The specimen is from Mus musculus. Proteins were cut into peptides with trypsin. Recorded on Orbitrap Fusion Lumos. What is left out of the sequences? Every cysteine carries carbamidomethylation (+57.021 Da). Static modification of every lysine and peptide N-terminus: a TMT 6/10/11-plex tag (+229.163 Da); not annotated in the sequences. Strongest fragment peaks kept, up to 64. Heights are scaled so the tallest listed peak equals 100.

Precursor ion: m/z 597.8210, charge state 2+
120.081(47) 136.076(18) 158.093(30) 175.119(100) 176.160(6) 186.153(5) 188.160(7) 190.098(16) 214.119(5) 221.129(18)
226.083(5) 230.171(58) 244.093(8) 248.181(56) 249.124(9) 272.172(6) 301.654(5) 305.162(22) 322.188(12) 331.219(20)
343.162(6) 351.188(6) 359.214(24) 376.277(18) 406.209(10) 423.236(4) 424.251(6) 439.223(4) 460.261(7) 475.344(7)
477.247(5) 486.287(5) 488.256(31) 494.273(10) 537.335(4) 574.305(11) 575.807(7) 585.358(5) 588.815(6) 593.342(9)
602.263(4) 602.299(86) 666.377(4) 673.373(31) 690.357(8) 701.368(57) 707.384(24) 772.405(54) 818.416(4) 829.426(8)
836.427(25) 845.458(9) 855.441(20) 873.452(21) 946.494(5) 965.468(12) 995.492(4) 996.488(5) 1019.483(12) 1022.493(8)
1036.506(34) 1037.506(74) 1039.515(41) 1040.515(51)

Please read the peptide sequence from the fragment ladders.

Charge 2+ and m/z 597.8210 put the neutral mass of the precursor at 1193.627 Da.

The y ladder begins at 19.018 (water plus a proton) and is read from the C-terminus:
y1 175.119: +156.101 = R
y2 322.188: +147.069 = F
y3 423.236: +101.048 = T
y4 494.273: +71.037 = A
y5 593.342: +99.069 = V
y6 707.384: +114.042 = N
y7 836.427: +129.043 = E
Mass difference, last y ion to MH+: 358.21 = E with the terminal +229.16

b ladder from the N-terminus, baseline proton = 1.007:
b1 359.214: +358.207 = E with the terminal +229.16
b2 488.256: +129.042 = E
b3 602.299: +114.043 = N
b4 701.368: +99.069 = V
b5 772.405: +71.037 = A
b6 873.452: +101.047 = T
Between the last b ion and the whole peptide (MH+ - H2O): 303.17 = a gap consistent with F + R

The peptide comes out as EENVATFR, calculated mass 1193.624 Da.

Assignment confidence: 99%
Labelled peaks:
175.119  y1+
322.188  y2+
423.236  y3+
494.273  y4+
593.342  y5+
707.384  y6+
836.427  y7+
359.214  b1+
488.256  b2+
602.299  b3+
701.368  b4+
772.405  b5+
873.452  b6+
158.093  y1-NH3+
305.162  y2-NH3+
406.209  y3-NH3+
477.247  y4-NH3+
690.357  y6-NH3+
818.416  y7-H2O+
855.441  b6-H2O+
331.219  a1+
460.261  a2+
574.305  a3+
673.373  a4+
845.458  a6+
588.815  parent-H2O++
214.119  int NV
221.129  int TF-CO
226.083  int EN-H2O
244.093  int EN
249.124  int TF
343.162  int ENV
120.081  F immonium
230.171  cleaved tag